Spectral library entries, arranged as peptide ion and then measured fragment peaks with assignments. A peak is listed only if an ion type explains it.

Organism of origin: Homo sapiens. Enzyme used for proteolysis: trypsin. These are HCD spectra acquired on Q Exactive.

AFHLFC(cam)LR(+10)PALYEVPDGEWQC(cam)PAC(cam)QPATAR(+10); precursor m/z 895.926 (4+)
101.07 13 imm. Q
102.06 6 imm. E
110.07 24 imm. H
120.08 7 imm. F
133.04 22 imm. C(cam)
136.08 36 imm. Y
141.10 8 PA-CO internal
159.09 100 imm. W
169.10 10 PA internal
185.09 5 PD-CO internal
185.13 17 y1
213.09 12 PD internal
251.15 8 HL internal
256.16 10 y2
270.11 13 PDG internal
289.10 15 QC(cam) internal
315.14 17 WQ internal
329.13 14 C(cam)PA internal
338.16 9 b3-H2O
356.17 47 b3
357.21 8 y3
399.15 37 PDGE internal
457.18 7 QC(cam)PA internal
469.26 17 b4
491.24 23 y9(2+)
525.30 53 y5
571.26 11 y10(2+)
585.23 8 PDGEW internal
616.32 8 b5
653.36 13 y6
713.29 10 PDGEWQ internal
750.39 7 b12(2+)
813.39 16 y7
814.92 33 b13(2+)
864.45 20 b14(2+)
884.43 12 y8
981.48 100 y9
1055.54 12 b8
1063.52 11 b18(2+)
1141.51 38 y10
1269.57 7 y11
1628.82 7 b13
1727.89 14 b14
Match confidence: near certain

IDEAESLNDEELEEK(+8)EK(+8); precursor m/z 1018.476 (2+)
102.06 29 imm. E
137.12 38 y1-H2O
155.13 25 y1
201.12 34 a2
229.12 100 b2
266.16 30 y2-H2O
284.17 25 y2
316.11 60 DEA internal
330.17 36 a3
358.16 72 b3
420.28 22 y3
429.20 32 b4
445.16 12 DEAE internal
531.31 10 y4-H2O
549.32 32 y4
627.26 10 b6-H2O
678.36 26 y5
791.45 30 y6
839.90 9 y14(2+)
920.49 13 y7
1049.53 13 y8
1164.56 28 y9
1278.61 54 y10
1391.67 13 y11
1478.69 39 y12
1607.75 11 y13
Match confidence: near certain

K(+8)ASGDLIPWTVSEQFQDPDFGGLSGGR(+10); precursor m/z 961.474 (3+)
101.07 8 imm. Q
120.08 13 imm. F
159.09 4 imm. W
185.09 4 y4-NH3(2+)
185.13 5 y1
213.09 8 DP internal
217.08 7 SE internal
244.09 4 QD internal
256.15 7 PW-CO internal
258.11 3 EQ internal
260.09 4 SGD internal
276.13 5 QF internal
284.14 17 PW internal
299.17 10 y3
345.14 8 SEQ internal
367.18 13 PWT-H2O internal
373.17 8 SGDL internal
385.19 14 PWT internal
386.20 20 y4
391.16 5 FQD internal
444.21 7 VSEQ internal
449.22 4 b5-H2O
467.24 10 b5
484.26 6 PWTV internal
486.74 9 y10(2+)
499.29 4 y5
552.33 5 a6
556.31 10 y6
562.31 5 b6-H2O
580.32 13 b6
613.33 26 y7
665.41 17 a7
675.39 6 b7-H2O
693.40 76 b7
700.33 4 PWTVSE internal
760.40 40 y8
875.42 7 y9
954.47 7 y10-H2O
972.48 100 y10
976.54 7 b9
1059.57 5 b10-H2O
1077.57 7 b10
1087.50 26 y11
1176.65 5 b11
1198.53 5 y12-NH3
1215.56 11 y12
1362.62 11 y13
Match confidence: near certain

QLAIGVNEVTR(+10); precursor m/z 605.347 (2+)
101.07 12 a1
102.06 10 imm. E
185.13 24 y1
214.15 42 a2
224.14 29 b2-H2O
225.12 11 b2-NH3
242.15 36 b2
295.17 22 b3-H2O
296.16 10 b3-NH3
313.19 27 b3
385.24 11 y3
596.34 12 precursor-H2O(2+)
610.32 12 y5-H2O
628.33 23 y5
727.39 10 y6
784.41 100 y7
897.50 38 y8
968.54 67 y9
Match confidence: near certain

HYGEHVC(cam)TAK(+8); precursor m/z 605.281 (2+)
110.07 100 imm. H
136.08 4 imm. Y
137.12 8 y1-H2O
155.13 17 y1
226.17 6 y2
273.13 45 a2
301.13 28 b2
312.63 4 b5(2+)
324.13 8 GEH internal
362.17 4 b6(2+)
483.70 6 b8-H2O(2+)
487.24 18 y4
624.25 7 b5
909.43 19 y8
1072.49 7 y9
Match confidence: near certain